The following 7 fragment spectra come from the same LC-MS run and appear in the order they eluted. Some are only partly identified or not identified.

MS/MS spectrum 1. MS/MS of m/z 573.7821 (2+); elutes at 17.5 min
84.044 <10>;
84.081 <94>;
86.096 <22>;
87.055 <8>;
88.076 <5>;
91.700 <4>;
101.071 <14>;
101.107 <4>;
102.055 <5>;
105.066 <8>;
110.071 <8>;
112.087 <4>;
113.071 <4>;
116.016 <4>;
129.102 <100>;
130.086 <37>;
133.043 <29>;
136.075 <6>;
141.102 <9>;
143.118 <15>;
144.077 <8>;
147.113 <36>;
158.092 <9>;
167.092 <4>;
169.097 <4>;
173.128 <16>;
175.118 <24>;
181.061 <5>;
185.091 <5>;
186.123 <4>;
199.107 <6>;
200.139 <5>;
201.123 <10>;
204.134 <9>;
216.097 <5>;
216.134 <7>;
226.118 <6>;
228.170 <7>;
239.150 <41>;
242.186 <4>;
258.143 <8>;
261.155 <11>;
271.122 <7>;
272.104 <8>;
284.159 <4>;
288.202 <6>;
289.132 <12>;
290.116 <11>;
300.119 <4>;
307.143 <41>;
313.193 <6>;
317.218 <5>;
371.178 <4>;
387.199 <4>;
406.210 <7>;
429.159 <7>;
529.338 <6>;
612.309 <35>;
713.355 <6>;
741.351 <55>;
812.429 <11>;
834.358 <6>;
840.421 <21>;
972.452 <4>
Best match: (+57.02)-VRPSDEVC(+57.02)K
Chance of being right: 65%
Marked peaks:
84.044 <10> Imm-E-H2O;
84.081 <94> Imm-K-NH3;
86.096 <22> n/a;
87.055 <8> n/a;
88.076 <5> n/a;
91.700 <4> n/a;
101.071 <14> n/a;
101.107 <4> Imm-K;
102.055 <5> Imm-E;
105.066 <8> n/a;
110.071 <8> n/a;
112.087 <4> Imm-R-NH3;
113.071 <4> n/a;
116.016 <4> n/a;
129.102 <100> a1;
130.086 <37> y1-NH3;
133.043 <29> Imm-C(cam);
136.075 <6> n/a;
141.102 <9> n/a;
143.118 <15> n/a;
144.077 <8> n/a;
147.113 <36> y1;
158.092 <9> n/a;
167.092 <4> n/a;
169.097 <4> n/a;
173.128 <16> n/a;
175.118 <24> n/a;
181.061 <5> n/a;
185.091 <5> int PS;
186.123 <4> n/a;
199.107 <6> n/a;
200.139 <5> n/a;
201.123 <10> n/a;
204.134 <9> n/a;
216.097 <5> n/a;
216.134 <7> n/a;
226.118 <6> n/a;
228.170 <7> n/a;
239.150 <41> n/a;
242.186 <4> n/a;
258.143 <8> n/a;
261.155 <11> n/a;
271.122 <7> n/a;
272.104 <8> n/a;
284.159 <4> n/a;
288.202 <6> n/a;
289.132 <12> y2-H2O;
290.116 <11> y2-NH3;
300.119 <4> int PSD;
307.143 <41> y2;
313.193 <6> n/a;
317.218 <5> n/a;
371.178 <4> b6²⁺;
387.199 <4> n/a;
406.210 <7> y3;
429.159 <7> int PSDE;
529.338 <6> n/a;
612.309 <35> b5;
713.355 <6> a6;
741.351 <55> b6;
812.429 <11> a7;
834.358 <6> y7;
840.421 <21> b7;
972.452 <4> y8-H2O

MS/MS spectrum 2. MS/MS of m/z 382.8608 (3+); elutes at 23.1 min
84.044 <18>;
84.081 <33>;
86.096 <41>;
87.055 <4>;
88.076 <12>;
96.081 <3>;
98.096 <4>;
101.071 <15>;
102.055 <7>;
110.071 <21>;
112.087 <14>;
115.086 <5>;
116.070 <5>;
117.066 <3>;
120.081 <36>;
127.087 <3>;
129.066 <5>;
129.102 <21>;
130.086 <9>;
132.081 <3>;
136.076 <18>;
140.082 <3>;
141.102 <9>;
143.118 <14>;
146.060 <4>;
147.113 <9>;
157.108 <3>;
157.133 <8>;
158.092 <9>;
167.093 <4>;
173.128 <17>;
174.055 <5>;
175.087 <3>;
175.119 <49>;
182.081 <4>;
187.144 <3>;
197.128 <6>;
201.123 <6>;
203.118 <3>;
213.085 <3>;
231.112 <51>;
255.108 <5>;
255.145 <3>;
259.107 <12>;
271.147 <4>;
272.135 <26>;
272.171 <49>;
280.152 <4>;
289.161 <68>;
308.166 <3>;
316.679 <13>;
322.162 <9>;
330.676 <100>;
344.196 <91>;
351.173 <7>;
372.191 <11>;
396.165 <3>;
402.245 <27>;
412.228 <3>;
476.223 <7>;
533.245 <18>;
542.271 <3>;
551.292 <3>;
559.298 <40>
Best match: (+57.02)-RFDGVQDPR
Chance of being right: 25%
Next best: RFD(+57.02)GVQDPR (5%)
The peaks do not settle the modification site.
Marked peaks (first sequence):
84.044 <18> Imm-Q-NH3;
84.081 <33> n/a;
86.096 <41> n/a;
87.055 <4> n/a;
88.076 <12> n/a;
96.081 <3> n/a;
98.096 <4> n/a;
101.071 <15> Imm-Q;
102.055 <7> n/a;
110.071 <21> n/a;
112.087 <14> Imm-R-NH3;
115.086 <5> n/a;
116.070 <5> n/a;
117.066 <3> n/a;
120.081 <36> Imm-F;
127.087 <3> n/a;
129.066 <5> n/a;
129.102 <21> n/a;
130.086 <9> n/a;
132.081 <3> n/a;
136.076 <18> n/a;
140.082 <3> n/a;
141.102 <9> n/a;
143.118 <14> n/a;
146.060 <4> n/a;
147.113 <9> n/a;
157.108 <3> y1-H2O;
157.133 <8> n/a;
158.092 <9> y1-NH3;
167.093 <4> n/a;
173.128 <17> n/a;
174.055 <5> n/a;
175.087 <3> n/a;
175.119 <49> y1;
182.081 <4> n/a;
187.144 <3> n/a;
197.128 <6> n/a;
201.123 <6> n/a;
203.118 <3> n/a;
213.085 <3> n/a;
231.112 <51> n/a;
255.108 <5> n/a;
255.145 <3> y2-NH3;
259.107 <12> n/a;
271.147 <4> n/a;
272.135 <26> n/a;
272.171 <49> y2;
280.152 <4> n/a;
289.161 <68> n/a;
308.166 <3> n/a;
316.679 <13> n/a;
322.162 <9> n/a;
330.676 <100> n/a;
344.196 <91> n/a;
351.173 <7> n/a;
372.191 <11> n/a;
396.165 <3> n/a;
402.245 <27> n/a;
412.228 <3> n/a;
476.223 <7> b3;
533.245 <18> b4;
542.271 <3> n/a;
551.292 <3> n/a;
559.298 <40> n/a

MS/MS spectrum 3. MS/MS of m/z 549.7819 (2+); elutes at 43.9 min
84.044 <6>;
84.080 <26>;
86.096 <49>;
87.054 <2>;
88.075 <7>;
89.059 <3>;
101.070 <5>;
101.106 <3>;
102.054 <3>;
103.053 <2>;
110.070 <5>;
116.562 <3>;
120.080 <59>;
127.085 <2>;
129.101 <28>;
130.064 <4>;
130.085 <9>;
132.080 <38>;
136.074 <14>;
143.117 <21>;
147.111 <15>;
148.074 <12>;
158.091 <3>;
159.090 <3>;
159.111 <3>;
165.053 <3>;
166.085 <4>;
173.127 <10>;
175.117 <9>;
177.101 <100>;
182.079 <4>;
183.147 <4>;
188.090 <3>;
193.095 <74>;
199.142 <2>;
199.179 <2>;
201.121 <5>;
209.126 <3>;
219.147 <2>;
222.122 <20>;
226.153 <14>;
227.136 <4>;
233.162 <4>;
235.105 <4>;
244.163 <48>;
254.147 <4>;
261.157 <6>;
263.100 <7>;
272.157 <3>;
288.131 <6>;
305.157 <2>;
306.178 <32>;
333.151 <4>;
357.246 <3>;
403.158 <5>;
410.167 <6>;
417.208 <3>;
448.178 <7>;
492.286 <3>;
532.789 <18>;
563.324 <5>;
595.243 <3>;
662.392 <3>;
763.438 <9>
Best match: (+57.02)-FQDFFIPK
Chance of being right: 75%
Marked peaks:
84.044 <6> Imm-Q-NH3;
84.080 <26> Imm-K-NH3;
86.096 <49> Imm-L/I;
87.054 <2> n/a;
88.075 <7> n/a;
89.059 <3> n/a;
101.070 <5> Imm-Q;
101.106 <3> Imm-K;
102.054 <3> n/a;
103.053 <2> n/a;
110.070 <5> n/a;
116.562 <3> n/a;
120.080 <59> Imm-F;
127.085 <2> n/a;
129.101 <28> y1-H2O;
130.064 <4> n/a;
130.085 <9> y1-NH3;
132.080 <38> n/a;
136.074 <14> n/a;
143.117 <21> n/a;
147.111 <15> y1;
148.074 <12> n/a;
158.091 <3> n/a;
159.090 <3> n/a;
159.111 <3> n/a;
165.053 <3> n/a;
166.085 <4> n/a;
173.127 <10> n/a;
175.117 <9> n/a;
177.101 <100> a1;
182.079 <4> n/a;
183.147 <4> n/a;
188.090 <3> n/a;
193.095 <74> n/a;
199.142 <2> n/a;
199.179 <2> n/a;
201.121 <5> n/a;
209.126 <3> n/a;
219.147 <2> n/a;
222.122 <20> n/a;
226.153 <14> y2-H2O;
227.136 <4> y2-NH3;
233.162 <4> n/a;
235.105 <4> n/a;
244.163 <48> y2;
254.147 <4> n/a;
261.157 <6> n/a;
263.100 <7> n/a;
272.157 <3> n/a;
288.131 <6> n/a;
305.157 <2> a2;
306.178 <32> n/a;
333.151 <4> b2;
357.246 <3> y3;
403.158 <5> n/a;
410.167 <6> int DFF;
417.208 <3> n/a;
448.178 <7> b3;
492.286 <3> n/a;
532.789 <18> n/a;
563.324 <5> n/a;
595.243 <3> b4;
662.392 <3> n/a;
763.438 <9> n/a

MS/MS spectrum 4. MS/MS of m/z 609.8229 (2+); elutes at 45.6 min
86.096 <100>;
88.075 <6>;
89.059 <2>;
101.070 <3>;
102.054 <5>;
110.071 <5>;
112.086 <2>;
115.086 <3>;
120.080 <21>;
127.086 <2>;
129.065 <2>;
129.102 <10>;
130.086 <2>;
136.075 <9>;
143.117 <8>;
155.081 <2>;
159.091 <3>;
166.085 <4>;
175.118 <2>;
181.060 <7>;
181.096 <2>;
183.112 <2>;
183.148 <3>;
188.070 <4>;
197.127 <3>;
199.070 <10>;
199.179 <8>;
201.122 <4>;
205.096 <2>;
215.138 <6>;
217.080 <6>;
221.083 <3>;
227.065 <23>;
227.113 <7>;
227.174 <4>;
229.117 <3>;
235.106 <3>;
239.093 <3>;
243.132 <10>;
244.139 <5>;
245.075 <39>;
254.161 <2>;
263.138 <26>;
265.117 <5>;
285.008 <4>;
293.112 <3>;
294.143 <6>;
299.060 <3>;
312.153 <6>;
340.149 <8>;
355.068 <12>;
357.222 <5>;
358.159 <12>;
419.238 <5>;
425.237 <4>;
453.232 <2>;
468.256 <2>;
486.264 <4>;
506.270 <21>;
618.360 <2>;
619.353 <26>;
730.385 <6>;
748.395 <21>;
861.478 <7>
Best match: EDLLEISRPF
Chance of being right: 99%
Mods: none; Chemical formula: C55H87N13O18; Backbone bonds with an ion: 8 of 9; Stretches of unproven order: E1-D2
Marked peaks:
86.096 <100> Imm-L/I;
88.075 <6> n/a;
89.059 <2> n/a;
101.070 <3> n/a;
102.054 <5> a1;
110.071 <5> n/a;
112.086 <2> Imm-R-NH3;
115.086 <3> n/a;
120.080 <21> Imm-F;
127.086 <2> n/a;
129.065 <2> n/a;
129.102 <10> n/a;
130.086 <2> n/a;
136.075 <9> n/a;
143.117 <8> n/a;
155.081 <2> n/a;
159.091 <3> n/a;
166.085 <4> y1;
175.118 <2> n/a;
181.060 <7> n/a;
181.096 <2> n/a;
183.112 <2> int IS-H2O;
183.148 <3> n/a;
188.070 <4> n/a;
197.127 <3> n/a;
199.070 <10> n/a;
199.179 <8> int LL-CO;
201.122 <4> int IS;
205.096 <2> n/a;
215.138 <6> int LE-CO;
217.080 <6> a2;
221.083 <3> n/a;
227.065 <23> b2-H2O;
227.113 <7> n/a;
227.174 <4> int LL;
229.117 <3> int DL;
235.106 <3> n/a;
239.093 <3> n/a;
243.132 <10> int LE;
244.139 <5> int SR;
245.075 <39> b2;
254.161 <2> int RP;
263.138 <26> y2;
265.117 <5> n/a;
285.008 <4> n/a;
293.112 <3> n/a;
294.143 <6> n/a;
299.060 <3> n/a;
312.153 <6> n/a;
340.149 <8> b3-H2O;
355.068 <12> n/a;
357.222 <5> int ISR;
358.159 <12> b3;
419.238 <5> y3;
425.237 <4> n/a;
453.232 <2> b4-H2O;
468.256 <2> n/a;
486.264 <4> int EISR;
506.270 <21> y4;
618.360 <2> n/a;
619.353 <26> y5;
730.385 <6> y6-H2O;
748.395 <21> y6;
861.478 <7> y7

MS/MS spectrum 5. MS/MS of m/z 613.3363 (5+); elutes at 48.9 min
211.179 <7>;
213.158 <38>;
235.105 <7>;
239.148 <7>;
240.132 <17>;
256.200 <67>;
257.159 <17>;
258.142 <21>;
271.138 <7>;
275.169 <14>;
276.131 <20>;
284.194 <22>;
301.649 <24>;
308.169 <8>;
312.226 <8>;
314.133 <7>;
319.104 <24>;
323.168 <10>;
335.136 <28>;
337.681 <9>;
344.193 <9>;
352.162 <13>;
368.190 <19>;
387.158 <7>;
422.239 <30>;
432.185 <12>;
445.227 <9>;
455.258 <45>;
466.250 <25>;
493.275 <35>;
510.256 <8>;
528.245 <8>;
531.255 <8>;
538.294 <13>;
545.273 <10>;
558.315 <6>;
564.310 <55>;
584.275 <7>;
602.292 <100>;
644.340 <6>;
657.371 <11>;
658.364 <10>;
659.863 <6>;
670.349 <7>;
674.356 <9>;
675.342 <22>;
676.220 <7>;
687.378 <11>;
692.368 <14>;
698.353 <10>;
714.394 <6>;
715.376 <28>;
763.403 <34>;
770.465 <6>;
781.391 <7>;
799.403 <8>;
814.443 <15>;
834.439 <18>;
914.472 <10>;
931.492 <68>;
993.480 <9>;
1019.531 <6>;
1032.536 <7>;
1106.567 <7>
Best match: (+57.02)-LLGNM(+15.99)IVIVLGHHLGKDFTPAAQAAFQK
Chance of being right: 75%
Marked peaks:
211.179 <7> n/a;
213.158 <38> int IV;
235.105 <7> n/a;
239.148 <7> n/a;
240.132 <17> int PAA;
256.200 <67> a2;
257.159 <17> y2-H2O;
258.142 <21> y2-NH3;
271.138 <7> int AAQ;
275.169 <14> y2;
276.131 <20> int FQ;
284.194 <22> b2;
301.649 <24> n/a;
308.169 <8> int LGH;
312.226 <8> int VIV;
314.133 <7> n/a;
319.104 <24> int GNM(+15.99);
323.168 <10> n/a;
335.136 <28> n/a;
337.681 <9> n/a;
344.193 <9> n/a;
352.162 <13> n/a;
368.190 <19> int PAAQ;
387.158 <7> n/a;
422.239 <30> y3;
432.185 <12> int LGNM(+15.99);
445.227 <9> int LGHH;
455.258 <45> b4;
466.250 <25> y9²⁺;
493.275 <35> y4;
510.256 <8> n/a;
528.245 <8> n/a;
531.255 <8> n/a;
538.294 <13> b5-CH4SO;
545.273 <10> n/a;
558.315 <6> n/a;
564.310 <55> y5;
584.275 <7> b5-H2O;
602.292 <100> b5;
644.340 <6> n/a;
657.371 <11> n/a;
658.364 <10> n/a;
659.863 <6> n/a;
670.349 <7> n/a;
674.356 <9> n/a;
675.342 <22> y6-NH3;
676.220 <7> n/a;
687.378 <11> a6;
692.368 <14> y6;
698.353 <10> b6-NH3;
714.394 <6> n/a;
715.376 <28> b6;
763.403 <34> y7;
770.465 <6> n/a;
781.391 <7> n/a;
799.403 <8> n/a;
814.443 <15> b7;
834.439 <18> y8;
914.472 <10> y9-NH3;
931.492 <68> y9;
993.480 <9> n/a;
1019.531 <6> n/a;
1032.536 <7> y10;
1106.567 <7> n/a

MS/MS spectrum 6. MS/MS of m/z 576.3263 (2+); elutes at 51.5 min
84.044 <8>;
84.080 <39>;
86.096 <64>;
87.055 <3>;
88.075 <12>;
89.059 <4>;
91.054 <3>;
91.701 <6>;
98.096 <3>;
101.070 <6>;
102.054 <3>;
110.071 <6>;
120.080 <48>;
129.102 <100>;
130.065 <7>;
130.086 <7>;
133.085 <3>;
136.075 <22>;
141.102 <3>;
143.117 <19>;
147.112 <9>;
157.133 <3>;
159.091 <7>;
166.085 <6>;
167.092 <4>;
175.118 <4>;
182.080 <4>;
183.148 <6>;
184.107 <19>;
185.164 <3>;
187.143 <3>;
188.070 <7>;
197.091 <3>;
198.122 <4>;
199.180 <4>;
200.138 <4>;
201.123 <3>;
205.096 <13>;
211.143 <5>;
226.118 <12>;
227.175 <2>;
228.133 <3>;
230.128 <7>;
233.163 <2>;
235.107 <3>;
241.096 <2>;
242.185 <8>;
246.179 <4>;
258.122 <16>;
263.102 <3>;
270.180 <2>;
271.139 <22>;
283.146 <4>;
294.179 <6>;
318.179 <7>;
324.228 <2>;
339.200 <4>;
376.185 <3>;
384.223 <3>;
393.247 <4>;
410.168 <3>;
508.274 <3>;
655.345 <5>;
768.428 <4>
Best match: (+57.02)-VNILFDFVK
Chance of being right: 75%
Marked peaks:
84.044 <8> n/a;
84.080 <39> Imm-K-NH3;
86.096 <64> Imm-L/I;
87.055 <3> Imm-N;
88.075 <12> n/a;
89.059 <4> n/a;
91.054 <3> n/a;
91.701 <6> n/a;
98.096 <3> n/a;
101.070 <6> n/a;
102.054 <3> n/a;
110.071 <6> n/a;
120.080 <48> Imm-F;
129.102 <100> a1;
130.065 <7> n/a;
130.086 <7> y1-NH3;
133.085 <3> n/a;
136.075 <22> n/a;
141.102 <3> n/a;
143.117 <19> n/a;
147.112 <9> y1;
157.133 <3> n/a;
159.091 <7> n/a;
166.085 <6> n/a;
167.092 <4> n/a;
175.118 <4> n/a;
182.080 <4> n/a;
183.148 <6> n/a;
184.107 <19> n/a;
185.164 <3> n/a;
187.143 <3> n/a;
188.070 <7> n/a;
197.091 <3> n/a;
198.122 <4> n/a;
199.180 <4> int IL-CO;
200.138 <4> int NI-CO;
201.123 <3> n/a;
205.096 <13> n/a;
211.143 <5> n/a;
226.118 <12> n/a;
227.175 <2> int IL;
228.133 <3> int NI;
230.128 <7> n/a;
233.163 <2> n/a;
235.107 <3> int FD-CO;
241.096 <2> n/a;
242.185 <8> n/a;
246.179 <4> y2;
258.122 <16> n/a;
263.102 <3> int FD;
270.180 <2> n/a;
271.139 <22> b2;
283.146 <4> n/a;
294.179 <6> n/a;
318.179 <7> n/a;
324.228 <2> n/a;
339.200 <4> n/a;
376.185 <3> int LFD;
384.223 <3> b3;
393.247 <4> y3;
410.168 <3> int FDF;
508.274 <3> y4;
655.345 <5> y5;
768.428 <4> y6

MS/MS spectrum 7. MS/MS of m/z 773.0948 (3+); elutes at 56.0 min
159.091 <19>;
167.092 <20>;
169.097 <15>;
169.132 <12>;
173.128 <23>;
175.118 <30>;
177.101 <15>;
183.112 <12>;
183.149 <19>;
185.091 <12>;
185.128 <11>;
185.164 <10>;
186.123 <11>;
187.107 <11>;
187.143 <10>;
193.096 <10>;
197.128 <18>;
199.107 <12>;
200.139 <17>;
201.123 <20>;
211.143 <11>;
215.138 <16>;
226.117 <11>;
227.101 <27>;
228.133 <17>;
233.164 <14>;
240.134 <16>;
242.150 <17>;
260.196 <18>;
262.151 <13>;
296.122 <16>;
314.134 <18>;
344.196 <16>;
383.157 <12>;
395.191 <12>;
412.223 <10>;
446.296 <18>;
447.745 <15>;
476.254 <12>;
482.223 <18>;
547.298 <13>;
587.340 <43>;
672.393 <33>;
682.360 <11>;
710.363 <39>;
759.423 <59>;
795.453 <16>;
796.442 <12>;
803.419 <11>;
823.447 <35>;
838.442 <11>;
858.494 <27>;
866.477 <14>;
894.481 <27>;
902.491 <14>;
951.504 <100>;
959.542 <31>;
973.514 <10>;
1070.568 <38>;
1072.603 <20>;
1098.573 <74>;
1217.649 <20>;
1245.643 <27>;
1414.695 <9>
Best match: (+57.02)-ARVYYIAGFFLTVSPESVLK
Chance of being right: 60%
Marked peaks:
159.091 <19> n/a;
167.092 <20> n/a;
169.097 <15> int VS-H2O;
169.132 <12> n/a;
173.128 <23> int TV-CO;
175.118 <30> n/a;
177.101 <15> n/a;
183.112 <12> int TV-H2O;
183.149 <19> n/a;
185.091 <12> int SP;
185.128 <11> int IA;
185.164 <10> n/a;
186.123 <11> n/a;
187.107 <11> int VS;
187.143 <10> n/a;
193.096 <10> n/a;
197.128 <18> n/a;
199.107 <12> int PE-CO;
200.139 <17> n/a;
201.123 <20> int TV;
211.143 <11> n/a;
215.138 <16> y4-NH3²⁺;
226.117 <11> n/a;
227.101 <27> int PE;
228.133 <17> n/a;
233.164 <14> n/a;
240.134 <16> n/a;
242.150 <17> int IAG;
260.196 <18> y2;
262.151 <13> n/a;
296.122 <16> int SPE-H2O;
314.134 <18> int SPE;
344.196 <16> n/a;
383.157 <12> n/a;
395.191 <12> n/a;
412.223 <10> b6²⁺;
446.296 <18> y4;
447.745 <15> b7²⁺;
476.254 <12> b8²⁺;
482.223 <18> n/a;
547.298 <13> b4;
587.340 <43> n/a;
672.393 <33> y6;
682.360 <11> n/a;
710.363 <39> b5;
759.423 <59> y7;
795.453 <16> y15-H2O²⁺;
796.442 <12> n/a;
803.419 <11> n/a;
823.447 <35> b6;
838.442 <11> n/a;
858.494 <27> y8;
866.477 <14> n/a;
894.481 <27> b7;
902.491 <14> n/a;
951.504 <100> b8;
959.542 <31> y9;
973.514 <10> n/a;
1070.568 <38> n/a;
1072.603 <20> n/a;
1098.573 <74> b9;
1217.649 <20> a10;
1245.643 <27> b10;
1414.695 <9> n/a

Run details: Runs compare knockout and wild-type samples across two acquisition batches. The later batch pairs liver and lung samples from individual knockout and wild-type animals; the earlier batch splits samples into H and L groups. The sample: genotype: wild type. Cleaved with trypsin. Which fragmentation method? HCD.